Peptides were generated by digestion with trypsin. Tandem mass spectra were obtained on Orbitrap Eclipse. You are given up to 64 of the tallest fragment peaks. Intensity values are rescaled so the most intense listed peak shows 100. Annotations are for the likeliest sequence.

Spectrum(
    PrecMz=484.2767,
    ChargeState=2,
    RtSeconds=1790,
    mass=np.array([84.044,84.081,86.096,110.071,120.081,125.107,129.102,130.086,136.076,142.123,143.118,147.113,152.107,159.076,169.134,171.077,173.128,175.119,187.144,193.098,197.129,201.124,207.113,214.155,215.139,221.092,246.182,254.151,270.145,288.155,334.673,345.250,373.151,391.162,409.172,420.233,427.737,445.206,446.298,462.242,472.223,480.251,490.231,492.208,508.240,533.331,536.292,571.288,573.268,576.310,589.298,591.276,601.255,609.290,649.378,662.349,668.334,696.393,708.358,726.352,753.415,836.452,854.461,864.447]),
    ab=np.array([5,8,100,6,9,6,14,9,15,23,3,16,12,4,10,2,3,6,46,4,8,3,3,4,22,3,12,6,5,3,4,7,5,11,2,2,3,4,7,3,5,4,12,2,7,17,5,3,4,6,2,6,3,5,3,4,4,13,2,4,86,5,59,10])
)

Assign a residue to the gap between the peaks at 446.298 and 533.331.
Subtraction gives 87.033, which matches the residue mass of serine (S) (87.032).

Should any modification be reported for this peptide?
No, none to report.

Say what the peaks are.
ion	m/z
K-NH3 immonium	84.081
L/I immonium	86.096
y1-H2O+	129.102
y1-NH3+	130.086
Y immonium	136.076
y1+	147.113
internal TG	159.076
internal TV-CO	173.128
a2+	187.144
internal GY-CO	193.098
b2-H2O+	197.129
internal TV	201.124
b2+	215.139
internal GY	221.092
y2+	246.182
b3-H2O+	254.151
internal STV-H2O	270.145
internal STV	288.155
y3+	345.250
internal TGYS	409.172
y8++	427.737
y4+	446.298
y5+	533.331
y6+	696.393
y7+	753.415
y8-H2O+	836.452
y8+	854.461

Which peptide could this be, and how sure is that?
LTGYSTVVK (near certain, 99%)

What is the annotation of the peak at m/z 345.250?
The signal at m/z 345.250 is annotated y3+: the last 3 residues (VVK), charge 1+.